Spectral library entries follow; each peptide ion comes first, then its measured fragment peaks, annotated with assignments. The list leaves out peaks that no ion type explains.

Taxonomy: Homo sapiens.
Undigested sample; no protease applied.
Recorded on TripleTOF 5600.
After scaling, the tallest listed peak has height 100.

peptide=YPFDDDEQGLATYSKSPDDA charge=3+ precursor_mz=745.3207
1067.392:100 = b9
719.324:74 = y7
417.168:48 = y4
882.384:44 = y8
983.436:41 = y9
136.077:34 = imm(Y)
504.192:34 = y5
1054.476:24 = y10
216.134:24 = internal-SK
237.123:23 = internal-TY-CO
753.269:22 = b6
632.293:20 = y6
475.186:20 = internal-PFDD
882.301:18 = b7
1010.385:18 = b8
1036.470:17 = y10-H2O
466.233:15 = internal-YSKS
328.116:15 = internal-PDD
360.157:14 = y7²⁺
1334.553:13 = b12-H2O
638.247:13 = b5
739.318:12 = prec-H2O³⁺
1180.483:12 = b10
205.082:10 = y2
523.226:10 = b4
965.427:9 = y9-H2O
233.130:9 = a2
1352.570:9 = b12
1049.381:8 = b9-H2O
701.307:8 = y7-H2O
1162.455:8 = b10-H2O
864.315:8 = b7-H2O
300.121:8 = internal-SPD
231.061:8 = internal-DD
261.121:8 = b2
265.118:7 = internal-TY
992.364:7 = b8-H2O
1152.481:7 = a10
423.188:7 = internal-ATYS
480.248:6 = internal-TYSK
1251.524:6 = b11
Certainty: secure

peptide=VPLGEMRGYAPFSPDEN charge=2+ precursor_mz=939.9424
474.184:100 = y4
1405.692:92 = b13
1074.532:88 = b10
805.345:50 = y7
561.218:37 = y5
1318.666:33 = b12
244.089:27 = y2-H2O
1003.509:23 = b9
975.514:23 = a9
429.163:22 = internal-SPDE
457.160:22 = y4-NH3
1377.709:18 = a13
197.128:15 = b2
1387.680:12 = b13-H2O
245.077:12 = y2-NH3
1617.794:10 = b15
377.131:10 = y3
876.389:9 = y8
1383.607:9 = y12
456.170:9 = y4-H2O
268.165:8 = internal-PLG
262.105:8 = y2
788.305:7 = y7-NH3
783.420:7 = b7
840.441:6 = b8
Certainty: secure

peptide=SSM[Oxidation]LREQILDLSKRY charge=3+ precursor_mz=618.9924
848.389:100 = b7
894.505:95 = y7
666.390:86 = y5
136.077:81 = imm(Y)
781.414:75 = y6
961.476:68 = b8
553.308:46 = y4
784.392:42 = b7-CH4SO
1680.926:32 = y13
1533.897:31 = y12
720.327:28 = b6
1189.609:26 = b10
147.078:20 = a2
Certainty: secure